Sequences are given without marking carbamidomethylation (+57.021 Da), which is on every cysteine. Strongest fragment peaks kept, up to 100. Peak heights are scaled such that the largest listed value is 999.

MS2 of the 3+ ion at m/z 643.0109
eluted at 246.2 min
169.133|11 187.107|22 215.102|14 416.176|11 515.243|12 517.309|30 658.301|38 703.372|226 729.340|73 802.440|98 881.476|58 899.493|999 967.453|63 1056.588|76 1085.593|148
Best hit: DVVDTGAALSVPVGEATLGR
Conf.: 90%
Elemental formula: C82H139N23O30; Theoretical neutral mass: 1926.0058 Da; Error: +2.6 ppm; Matched intensity: 91%; Backbone bonds with an ion: 8 of 19; Taxon: Physcomitrium patens; Measured neutral mass: 1926.011 Da; Cleavage: one end was not made by the enzyme; Stretches of unproven order: D1-V2, V3-A7, S10-V11, G14-E15, A16-R20
Identified fragments:
mz,ion
187.107,a2+
215.102,b2+
517.309,y5+
658.301,b7+
703.372,y7+
729.340,b8+
802.440,y8+
881.476,y9-H2O+
899.493,y9+
1085.593,y11+

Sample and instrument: The sample analysed here came from Physcomitrium patens. The digestion used trypsin. Acquisition instrument: LTQ Orbitrap Velos.